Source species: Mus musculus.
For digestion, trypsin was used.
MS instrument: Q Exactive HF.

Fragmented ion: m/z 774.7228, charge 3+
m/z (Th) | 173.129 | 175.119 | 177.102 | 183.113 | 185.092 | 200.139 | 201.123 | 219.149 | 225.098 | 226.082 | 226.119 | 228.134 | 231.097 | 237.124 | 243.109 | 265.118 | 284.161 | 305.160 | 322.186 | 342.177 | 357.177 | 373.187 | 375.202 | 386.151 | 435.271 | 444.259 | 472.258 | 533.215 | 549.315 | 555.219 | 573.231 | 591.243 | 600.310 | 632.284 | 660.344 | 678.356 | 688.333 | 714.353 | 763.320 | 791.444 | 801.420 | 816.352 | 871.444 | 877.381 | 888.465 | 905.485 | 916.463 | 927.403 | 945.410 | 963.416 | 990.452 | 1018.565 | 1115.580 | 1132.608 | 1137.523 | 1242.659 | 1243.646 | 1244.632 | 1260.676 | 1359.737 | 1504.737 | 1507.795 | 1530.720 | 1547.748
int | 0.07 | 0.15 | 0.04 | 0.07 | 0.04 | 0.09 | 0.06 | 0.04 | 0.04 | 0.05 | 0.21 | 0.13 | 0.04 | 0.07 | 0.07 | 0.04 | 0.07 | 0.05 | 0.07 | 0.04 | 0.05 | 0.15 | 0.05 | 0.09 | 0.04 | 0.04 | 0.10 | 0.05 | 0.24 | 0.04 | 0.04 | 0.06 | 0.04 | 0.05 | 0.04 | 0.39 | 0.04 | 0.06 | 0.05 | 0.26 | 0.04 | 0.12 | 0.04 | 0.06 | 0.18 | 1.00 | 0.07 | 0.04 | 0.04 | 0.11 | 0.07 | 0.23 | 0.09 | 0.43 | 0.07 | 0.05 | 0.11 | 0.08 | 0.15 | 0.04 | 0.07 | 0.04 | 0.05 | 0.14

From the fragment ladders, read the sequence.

The neutral mass of the precursor (m/z 774.7228, 3+) is 2321.147 Da.

y series, read from the C-terminus, starting from water plus a proton (19.018):
y1 175.119: +156.101 = R
y2 322.186: +147.067 = F
y3 435.271: +113.085 = L/I
y4 549.315: +114.044 = N
y5 678.356: +129.041 = E
y6 791.444: +113.088 = L/I
y7 905.485: +114.041 = N
y8 1018.565: +113.080 = L/I
y9 1132.608: +114.043 = N
y10 1260.676: +128.068 = Q
y11 1359.737: +99.061 = V
Beyond the last y ion, up to the whole peptide (MH+): 962.42 = an open gap

From the N-terminus, the b series, with one proton (1.007) as its origin:
b2 201.123: +200.116 = maybe L/I + S, or T + V; order not shown
b 591.243: +390.120 = an open gap
b 816.352: +225.109 = maybe P + Q; order not shown
b 963.416: +147.064 = F

Putting the steps together: [200.116][390.120][225.109]FVQNLNLENLFR. This is not a full sequence. Each L may be isoleucine.

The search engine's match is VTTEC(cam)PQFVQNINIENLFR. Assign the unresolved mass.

The gap of 200.116 is VT, calculated 200.116.
The gap of 390.120 is TEC(cam), calculated 390.121.
The gap of 225.109 is PQ, calculated 225.111.
Peptide mass: 2321.147 Da (calculated).

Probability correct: 0.99
Identified fragments: 173.129 [a(2)]; 175.119 [y(1)]; 183.113 [b(2)-H2O]; 200.139 [internal VQ-CO]; 201.123 [b(2)]; 226.119 [internal PQ]; 228.134 [internal VQ]; 231.097 [internal TE]; 243.109 [internal QN]; 284.161 [b(3)-H2O]; 305.160 [y(2)-NH3]; 322.186 [y(2)]; 342.177 [internal VQN]; 357.177 [internal NIE]; 373.187 [internal PQF]; 375.202 [internal QFV]; 386.151 [internal C(cam)PQ]; 435.271 [y(3)]; 472.258 [internal PQFV]; 533.215 [internal C(cam)PQF]; 549.315 [y(4)]; 573.231 [b(5)-H2O]; 591.243 [b(5)]; 600.310 [internal PQFVQ]; 660.344 [y(5)-H2O]; 678.356 [y(5)]; 714.353 [internal PQFVQN]; 791.444 [y(6)]; 816.352 [b(7)]; 888.465 [y(7)-NH3]; 905.485 [y(7)]; 945.410 [b(8)-H2O]; 963.416 [b(8)]; 1018.565 [y(8)]; 1115.580 [y(9)-NH3]; 1132.608 [y(9)]; 1242.659 [y(10)-H2O]; 1243.646 [y(10)-NH3]; 1260.676 [y(10)]; 1359.737 [y(11)]